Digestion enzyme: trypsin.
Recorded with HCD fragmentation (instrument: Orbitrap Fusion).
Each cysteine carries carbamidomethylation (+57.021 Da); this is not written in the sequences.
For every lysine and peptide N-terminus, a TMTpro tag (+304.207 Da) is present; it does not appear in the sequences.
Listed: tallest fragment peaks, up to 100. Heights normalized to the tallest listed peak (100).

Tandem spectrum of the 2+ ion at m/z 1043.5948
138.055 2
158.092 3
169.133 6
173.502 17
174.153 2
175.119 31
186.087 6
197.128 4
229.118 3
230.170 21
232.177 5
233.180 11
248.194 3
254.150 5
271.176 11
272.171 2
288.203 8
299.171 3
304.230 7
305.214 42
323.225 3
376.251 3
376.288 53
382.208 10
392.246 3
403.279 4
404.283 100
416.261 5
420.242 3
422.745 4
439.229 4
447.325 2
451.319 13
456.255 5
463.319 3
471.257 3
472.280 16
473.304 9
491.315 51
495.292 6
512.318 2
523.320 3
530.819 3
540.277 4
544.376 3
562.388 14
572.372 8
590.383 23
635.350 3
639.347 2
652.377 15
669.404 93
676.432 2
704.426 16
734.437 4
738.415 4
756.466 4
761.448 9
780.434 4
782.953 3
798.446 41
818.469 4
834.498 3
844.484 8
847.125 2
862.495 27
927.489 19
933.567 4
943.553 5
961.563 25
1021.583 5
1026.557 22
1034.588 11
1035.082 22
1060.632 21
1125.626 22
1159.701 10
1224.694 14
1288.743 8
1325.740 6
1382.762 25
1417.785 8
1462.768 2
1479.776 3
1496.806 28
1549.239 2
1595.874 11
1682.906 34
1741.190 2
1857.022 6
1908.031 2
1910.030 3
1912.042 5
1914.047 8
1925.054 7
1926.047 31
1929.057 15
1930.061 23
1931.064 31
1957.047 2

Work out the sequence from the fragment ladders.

For precursor m/z 1043.5948 and charge 2+: neutral mass 2085.175 Da.

y-ion series, C-terminus onward, starting at 19.018 (water plus a proton):
y1 175.119: +156.101 = R
y2 288.203: +113.084 = L/I
y3 416.261: +128.058 = Q
y? 669.404: +253.143 = possibly P + R (order not shown)
y? 798.446: +129.042 = E
y? 927.489: +129.043 = E
y? 1026.557: +99.068 = V
y? 1125.626: +99.069 = V
y? 1224.694: +99.068 = V
y? 1325.740: +101.046 = T
y? 1382.762: +57.022 = G
y? 1496.806: +114.044 = N
y? 1595.874: +99.068 = V
y? 1682.906: +87.032 = S
MH+ exceeds the last y ion by 403.28, corresponding to V with the terminal +304.21

b ions: N-terminus first, starting mass one proton (1.007):
b1 404.283: +403.276 = V with the terminal +304.21
b2 491.315: +87.032 = S
b3 590.383: +99.068 = V
b4 704.426: +114.043 = N
b5 761.448: +57.022 = G
b6 862.495: +101.047 = T
b7 961.563: +99.068 = V
b8 1060.632: +99.069 = V
b9 1159.701: +99.069 = V
b10 1288.743: +129.042 = E
b11 1417.785: +129.042 = E

Result: VSVNGTVVVEE[gap 253.143]QLR, incomplete where a mass is shown. Leu and Ile weigh the same, so both are written L.

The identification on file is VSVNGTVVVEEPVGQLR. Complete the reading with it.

The gap of 253.143 is PVG, calculated 253.143.
The whole peptide comes to 2085.175 Da, against 2085.175 measured.

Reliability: 0.99
Marked peaks: {"y1-NH3": 158.092, "int PV-CO": 169.133, "y1": 175.119, "int GQ": 186.087, "int PV": 197.128, "int VE": 229.118, "int PVG": 254.150, "y2-NH3": 271.176, "y2": 288.203, "int GQL": 299.171, "whole tag": 305.214, "a1": 376.288, "int PVGQ": 382.208, "b1": 404.283, "y3": 416.261, "y4-NH3": 456.255, "a2": 463.319, "b2-H2O": 473.304, "b2": 491.315, "int PVGQL": 495.292, "a3": 562.388, "b3-H2O": 572.372, "b3": 590.383, "y6-NH3": 652.377, "y6": 669.404, "a4": 676.432, "b4": 704.426, "b5": 761.448, "y7-H2O": 780.434, "y7": 798.446, "a6": 834.498, "b6-H2O": 844.484, "b6": 862.495, "y8": 927.489, "a7": 933.567, "b7-H2O": 943.553, "b7": 961.563, "y9": 1026.557, "precursor-H2O++": 1034.588, "precursor-NH3++": 1035.082, "b8": 1060.632, "y10": 1125.626, "b9": 1159.701, "y11": 1224.694, "b10": 1288.743, "y12": 1325.740, "y13": 1382.762, "b11": 1417.785, "y14-NH3": 1479.776, "y14": 1496.806, "y15": 1595.874, "y16": 1682.906}